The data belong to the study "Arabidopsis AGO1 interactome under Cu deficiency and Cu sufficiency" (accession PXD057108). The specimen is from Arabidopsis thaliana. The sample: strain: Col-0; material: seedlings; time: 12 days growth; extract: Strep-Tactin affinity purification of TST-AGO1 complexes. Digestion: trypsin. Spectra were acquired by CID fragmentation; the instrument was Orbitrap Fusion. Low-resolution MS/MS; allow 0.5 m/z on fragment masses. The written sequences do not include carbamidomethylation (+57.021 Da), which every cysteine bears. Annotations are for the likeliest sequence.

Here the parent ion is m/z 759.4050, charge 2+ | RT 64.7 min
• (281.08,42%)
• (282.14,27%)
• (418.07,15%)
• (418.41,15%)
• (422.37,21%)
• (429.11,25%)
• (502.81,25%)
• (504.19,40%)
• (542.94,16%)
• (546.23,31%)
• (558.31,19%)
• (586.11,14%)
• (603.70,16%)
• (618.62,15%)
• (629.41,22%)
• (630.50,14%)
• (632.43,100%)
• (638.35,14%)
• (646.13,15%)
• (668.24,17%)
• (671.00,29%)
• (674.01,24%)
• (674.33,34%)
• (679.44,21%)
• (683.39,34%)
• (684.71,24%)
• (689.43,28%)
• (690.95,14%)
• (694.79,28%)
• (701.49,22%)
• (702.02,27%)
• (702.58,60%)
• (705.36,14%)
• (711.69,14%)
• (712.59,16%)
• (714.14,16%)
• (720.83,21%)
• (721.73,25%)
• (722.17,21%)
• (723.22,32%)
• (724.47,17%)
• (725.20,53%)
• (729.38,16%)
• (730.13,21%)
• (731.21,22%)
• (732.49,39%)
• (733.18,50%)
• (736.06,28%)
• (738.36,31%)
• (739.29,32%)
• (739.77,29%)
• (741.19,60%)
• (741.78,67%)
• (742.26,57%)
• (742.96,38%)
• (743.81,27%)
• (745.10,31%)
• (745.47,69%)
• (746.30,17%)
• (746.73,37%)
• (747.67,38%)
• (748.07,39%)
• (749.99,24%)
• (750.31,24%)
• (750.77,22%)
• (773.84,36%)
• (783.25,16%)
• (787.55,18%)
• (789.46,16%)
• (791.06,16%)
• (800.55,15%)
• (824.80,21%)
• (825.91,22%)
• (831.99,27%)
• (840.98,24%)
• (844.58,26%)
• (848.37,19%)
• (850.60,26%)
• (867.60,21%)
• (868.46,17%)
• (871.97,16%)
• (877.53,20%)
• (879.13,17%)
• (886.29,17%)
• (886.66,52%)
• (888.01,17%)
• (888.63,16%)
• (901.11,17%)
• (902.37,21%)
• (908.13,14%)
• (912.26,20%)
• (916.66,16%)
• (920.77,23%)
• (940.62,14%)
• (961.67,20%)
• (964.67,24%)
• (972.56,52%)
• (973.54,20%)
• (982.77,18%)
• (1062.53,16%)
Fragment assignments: 422.37 y3, 632.43 y5, 745.47 y6, 844.58 y7, 972.56 y8, 546.23 b5, 674.33 b6, 886.66 b8, 746.30 y6 iso1, 973.54 y8 iso1
Leading candidate: LGPFMQVLPICSR (confidence 0.98)
Modified residues: only the fixed ones; Formula: C68H112N18O17S2; Bonds covered: 5 of 12; Stretches of unproven order: L1-M5, P9-I10, C11-R13